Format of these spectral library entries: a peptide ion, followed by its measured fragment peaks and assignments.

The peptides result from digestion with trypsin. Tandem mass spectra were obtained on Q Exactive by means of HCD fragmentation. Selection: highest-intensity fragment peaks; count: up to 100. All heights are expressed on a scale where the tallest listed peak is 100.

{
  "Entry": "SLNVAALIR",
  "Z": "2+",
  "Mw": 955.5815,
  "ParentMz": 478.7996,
  "mass": [69.071,70.030,70.066,72.082,74.061,84.045,84.053,84.082,86.097,87.056,88.040,96.774,101.072,102.056,104.053,110.072,112.087,115.087,116.071,120.081,127.050,127.087,129.103,130.050,130.065,130.087,131.081,131.118,136.076,141.102,143.118,144.045,145.061,146.045,147.113,155.081,157.134,158.092,159.076,159.092,169.097,169.133,171.113,173.129,175.119,181.097,183.113,183.149,185.128,185.165,186.124,187.144,197.129,199.108,199.181,201.123,212.103,213.123,214.119,215.139,227.176,228.134,229.117,242.150,256.166,258.145,259.128,260.197,271.176,283.150,285.156,288.203,300.154,315.167,353.219,356.190,386.241,394.233,401.287,414.237,435.260,451.265,451.748,472.324,473.335,516.270,537.824,543.361,614.327,615.306,642.431,670.338,671.351,713.387,714.391,720.341,739.449,756.473,799.428,860.399],
  "i": [2,2,24,23,3,7,1,5,100,19,3,4,7,5,1,7,2,2,2,15,1,1,8,1,2,3,2,2,9,2,4,1,1,2,6,2,2,2,2,3,3,1,2,63,19,1,2,1,2,3,13,5,2,2,2,25,1,2,5,4,2,3,2,3,1,8,12,2,3,2,2,5,2,13,1,1,2,1,4,2,1,3,2,14,2,3,2,41,2,2,13,1,18,2,3,1,5,32,2,2],
  "label": ["","","","Imm-V","","","","","Imm-L/I","Imm-N","","","","","","","Imm-R-NH3","","","","","","","","","","","","","","int VA-CO","","","","","","int AL-CO","y1-NH3","","","","","int VA","a2","y1","","b2-H2O","","int AL","","int NV-CO","","","","int LI-CO","b2","","","int NV","","int LI","int LN","","int VAA","int AAL","","","","y2-NH3","","int NVA","y2","","b3","","int NVAA","a4","","y3","b4","","","","y4","","","","y5","","","y6","","","","","","y7-NH3","y7","",""]
}
ID confidence: 0.99

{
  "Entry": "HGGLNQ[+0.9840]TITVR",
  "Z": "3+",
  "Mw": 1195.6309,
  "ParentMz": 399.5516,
  "mass": [84.045,84.081,86.097,87.056,89.072,96.771,96.778,101.071,102.055,110.072,112.087,115.051,115.087,120.081,129.102,138.066,143.118,147.113,158.092,166.049,169.102,169.133,171.112,173.128,175.119,183.076,185.091,185.165,187.144,195.089,197.128,199.180,200.103,201.123,204.134,213.159,215.138,226.082,228.134,234.098,252.109,257.160,257.670,274.187,282.108,283.176,289.161,296.131,301.187,314.645,323.650,328.642,331.209,332.164,337.197,337.649,346.162,358.206,365.192,371.239,372.224,375.235,375.284,380.195,381.187,382.217,387.872,388.208,388.706,393.546,393.884,401.286,434.215,444.296,451.241,452.234,470.308,473.272,475.225,479.236,488.319,499.292,525.769,530.303,554.807,580.285,586.355,589.366,590.266,591.255,597.295,608.276,614.425,674.290,686.388,691.316,699.438,700.409,709.319,718.395],
  "i": [20,5,100,14,11,5,3,2,31,32,2,2,2,5,4,2,2,2,6,4,7,2,5,10,42,6,4,43,12,13,6,2,6,6,4,20,7,4,4,5,21,6,2,14,10,2,4,2,41,6,5,6,4,5,13,7,6,4,33,7,9,94,2,5,2,2,2,2,4,2,3,4,2,2,4,2,2,18,6,37,65,43,8,6,2,2,36,24,2,4,4,25,4,2,7,10,7,2,6,2],
  "label": ["","","Imm-L/I","Imm-N","","","","","","Imm-H","Imm-R-NH3","int GG","","","","","int GL-CO","","y1-NH3","","","","int GL","int TV-CO","y1","","","","int TI-CO","b2","int TI-H2O","","","int TV","","","int TI","","int LN","b3-H2O","b3","y2-NH3","","y2","","","","b6-NH3^2","","","","","","","a4","","b7-H2O^2","y3-NH3","b4","","","y3","","","","","","","","parent-H2O^3","","","","","a5","","y4-H2O","y8^2","","b5","y4","","","","","a6","","y5","b6-H2O","b6-NH3","","b6","","","","b7-H2O","","","b7",""]
}
ID confidence: 0.90
Competing matches: HGGLN[+0.9840]QTITVR (confidence 0.10)

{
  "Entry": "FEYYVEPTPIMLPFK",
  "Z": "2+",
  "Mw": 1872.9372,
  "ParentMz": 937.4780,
  "mass": [129.103,136.076,143.118,155.081,159.076,159.092,171.112,172.071,175.119,183.149,185.128,185.165,186.088,187.071,187.144,197.129,200.103,201.123,211.144,215.139,217.134,223.108,229.118,235.144,242.150,243.134,244.092,245.132,249.124,251.103,263.139,277.118,285.155,290.146,298.142,299.139,300.155,327.133,346.175,391.235,392.177,418.205,426.203,440.179,450.149,456.175,478.145,504.318,540.285,575.247,581.269,591.229,603.245,635.354,653.375,662.266,669.326,710.310,742.409,743.406,758.341,775.350,781.344,782.411,815.412,837.408,845.494,863.944,868.379,871.423,918.440,942.500,983.402,987.476,1018.481,1043.597,1086.537,1087.516,1089.530,1094.541,1096.491,1098.595,1102.555,1105.544,1122.537,1154.628,1158.556,1172.639,1202.629,1211.683,1218.566,1221.593,1224.581,1259.566,1271.708,1346.581,1434.765,1461.612,1535.764,1629.823],
  "i": [13,100,10,10,10,11,8,9,48,9,11,8,9,9,17,8,8,18,10,24,19,11,19,9,12,10,11,14,19,14,9,70,11,9,11,19,10,19,10,28,12,10,9,47,18,8,37,11,11,15,27,34,12,10,19,33,8,26,8,9,16,14,18,8,10,8,17,41,35,11,11,86,60,8,10,86,8,14,10,9,44,31,17,9,28,14,13,44,12,13,18,10,8,9,35,12,19,15,9,25],
  "label": ["y1-H2O","Imm-Y","","","","","","","","","","","","","","","","","","","","","","","","","","","a2","","","b2","","","","","","","","y3","","","int YYV","b3","","int EYY","","y4","int PTPIM","a4","","","b4","y5","","","","","","","","","","","","","y7","y14^2","","","","","","","","y9","","","","","","","","","","y10-H2O","","y10","","","","b10-H2O","","","y11","","y12","","",""]
}
ID confidence: 0.99

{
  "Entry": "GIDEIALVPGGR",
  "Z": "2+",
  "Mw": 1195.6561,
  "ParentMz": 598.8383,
  "mass": [84.045,84.082,86.097,87.056,96.771,96.778,101.072,102.056,112.087,115.087,120.081,129.102,136.076,143.118,147.114,155.081,158.092,169.134,171.113,173.129,175.119,185.128,197.129,199.181,211.145,211.181,215.140,217.083,219.280,228.135,229.119,232.141,239.176,242.149,243.135,244.093,245.077,255.134,262.140,284.197,286.140,289.163,300.157,302.099,311.172,312.156,314.172,324.228,326.183,330.168,340.152,352.155,354.205,355.240,357.178,358.161,369.187,373.136,375.226,386.167,386.215,387.187,387.231,397.175,399.226,411.186,415.183,415.236,424.254,429.196,441.200,452.292,458.226,468.209,482.260,483.244,485.283,486.226,497.259,497.323,500.272,510.256,528.266,542.283,571.314,596.388,641.360,669.404,684.393,686.343,687.356,698.374,709.473,712.387,782.489,801.369,823.516,900.448,911.530,1026.558],
  "i": [3,3,29,2,6,1,3,2,1,1,8,4,4,28,1,1,1,1,14,1,7,5,3,3,3,3,3,4,1,1,3,1,2,5,3,1,34,1,1,1,22,1,1,3,1,4,1,1,3,1,1,3,2,1,3,14,14,1,1,1,74,6,5,4,1,1,22,1,1,5,1,1,2,3,3,5,37,7,1,1,9,1,4,3,4,4,1,100,1,6,1,3,1,3,25,1,1,1,8,13],
  "label": ["Imm-E-H2O","","Imm-L/I","","","","","Imm-E","Imm-R-NH3","","","","","a2","","int PG","y1-NH3","int VP-CO","b2","","y1","int IA","int VP","","","","int EI-CO","int DE-CO","","","int ID","y2","","","int EI","","int DE","","","int ALV","b3","y3","","","int VPGG","","int EIA","","","","int IDE-H2O","","","","","int IDE","y4-NH3","","","","y4","a4","","b4-H2O","","","b4","","","int DEIA","","","","","","","y5","","","","a5","b5-H2O","b5","","","","","y7","a7","","","","","b7","y8","","","","y9","y10"]
}
ID confidence: 0.99